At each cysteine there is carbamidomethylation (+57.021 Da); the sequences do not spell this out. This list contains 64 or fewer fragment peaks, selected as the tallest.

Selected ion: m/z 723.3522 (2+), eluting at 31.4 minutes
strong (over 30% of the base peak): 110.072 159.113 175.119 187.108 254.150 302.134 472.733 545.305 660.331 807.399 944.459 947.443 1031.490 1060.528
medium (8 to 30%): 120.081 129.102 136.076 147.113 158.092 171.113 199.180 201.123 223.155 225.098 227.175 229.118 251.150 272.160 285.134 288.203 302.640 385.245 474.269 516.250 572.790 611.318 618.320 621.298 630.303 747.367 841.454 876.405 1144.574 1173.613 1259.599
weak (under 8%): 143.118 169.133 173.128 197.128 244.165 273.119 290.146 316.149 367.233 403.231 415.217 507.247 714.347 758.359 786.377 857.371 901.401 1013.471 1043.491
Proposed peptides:
  SVDLSHFDAAIDR: 99%
Modified residues: none; Elemental formula: C62H96N18O22; Matched intensity: 72%; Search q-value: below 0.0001; Protein: Afg3 protein 2 (A0A068Y1V4); Organism: Echinococcus multilocularis; Order not shown by the fragments: S1-V2
Matched peaks:
H immonium: 110.07
F immonium: 120.08
y1-NH3: 158.09
a2: 159.11
internal LS-CO: 173.13
y1: 175.12
b2: 187.11
internal LS: 201.12
internal SH: 225.10
internal DL: 229.12
y2-NH3: 273.12
internal HF: 285.13
y2: 290.15
b3: 302.13
internal DLS: 316.15
y3: 403.23
b4: 415.22
y8++: 472.73
y4: 474.27
y9-H2O++: 507.25
y9++: 516.25
y5: 545.31
y10++: 572.79
b6-H2O: 621.30
y11++: 630.30
y6: 660.33
p-H2O++: 714.35
b7: 786.38
y7: 807.40
b8: 901.40
y8: 944.46
y9-H2O: 1013.47
y9: 1031.49
y10: 1144.57
y11: 1259.60
Looks chimeric with: ASILLAEENSEIR (2+, m/z 722.89): b3 272.16, y2 288.20, b4 385.25, y5 618.32, y6 747.37, y7 876.41, y8 947.44, y9 1060.53, y10 1173.61

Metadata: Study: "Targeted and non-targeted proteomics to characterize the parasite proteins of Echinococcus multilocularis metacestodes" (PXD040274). Sample origin: Echinococcus multilocularis. Conditions of this sample: material: metacestode vesicle tissue; method: nanoLC C18, Q Exactive, data-dependent label-free. Cleavage enzyme: trypsin. The technique used to fragment the peptides was HCD.